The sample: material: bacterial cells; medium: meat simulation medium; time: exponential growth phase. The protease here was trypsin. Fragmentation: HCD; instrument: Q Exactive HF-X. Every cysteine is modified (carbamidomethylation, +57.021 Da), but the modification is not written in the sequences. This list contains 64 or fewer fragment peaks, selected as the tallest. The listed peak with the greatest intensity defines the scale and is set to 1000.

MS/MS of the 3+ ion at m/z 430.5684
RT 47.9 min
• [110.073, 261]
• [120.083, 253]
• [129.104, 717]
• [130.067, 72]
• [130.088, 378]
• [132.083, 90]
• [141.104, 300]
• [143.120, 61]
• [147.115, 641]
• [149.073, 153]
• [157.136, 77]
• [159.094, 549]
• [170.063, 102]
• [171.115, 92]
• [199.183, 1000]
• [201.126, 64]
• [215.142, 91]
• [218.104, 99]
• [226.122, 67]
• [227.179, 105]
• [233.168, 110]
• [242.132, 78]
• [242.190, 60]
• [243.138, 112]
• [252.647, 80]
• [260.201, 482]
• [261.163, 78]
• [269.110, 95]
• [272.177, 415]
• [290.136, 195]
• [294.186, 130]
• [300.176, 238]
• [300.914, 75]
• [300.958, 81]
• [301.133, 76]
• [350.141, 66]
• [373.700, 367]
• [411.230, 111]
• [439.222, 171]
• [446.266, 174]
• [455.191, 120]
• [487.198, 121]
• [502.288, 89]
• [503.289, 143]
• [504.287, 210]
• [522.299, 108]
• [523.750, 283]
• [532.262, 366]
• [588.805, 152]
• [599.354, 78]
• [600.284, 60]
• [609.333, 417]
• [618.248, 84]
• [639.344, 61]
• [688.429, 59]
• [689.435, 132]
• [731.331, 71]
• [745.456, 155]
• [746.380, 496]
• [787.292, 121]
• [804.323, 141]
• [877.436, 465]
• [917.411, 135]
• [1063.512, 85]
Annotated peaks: y(1)+ (147.115), y(2)+ (260.201), y(4)+ (446.266), y(5)+ (609.333), y(6)++ (373.700), y(7)+ (877.436), y(7)++ (439.222), y(8)+ (1063.512), y(8)++ (532.262), y(9)++ (588.805), b(2)+ (227.179), y(1)-H2O+ (129.104), y(1)-NH3+ (130.088), y(2)-H2O+ (242.190), y(8)-NH3++ (523.750), a(2)+ (199.183), EL-CO internal (215.142), EL internal (243.138), MH internal (269.110), IW-CO internal (272.177), IW internal (300.176), HY internal (301.133), YGE internal (350.141), WMH internal (455.191), HYGE internal (487.198), imm. H (110.073), imm. W (159.094)
Peptide candidates:
1. IIWMHYGELK - 0.99
Mods: none
Chemical formula: C62H92N14O14S
Monoisotopic mass: 1288.6638 Da
Explained intensity: 64%
Precursor neutral mass: 1288.683 Da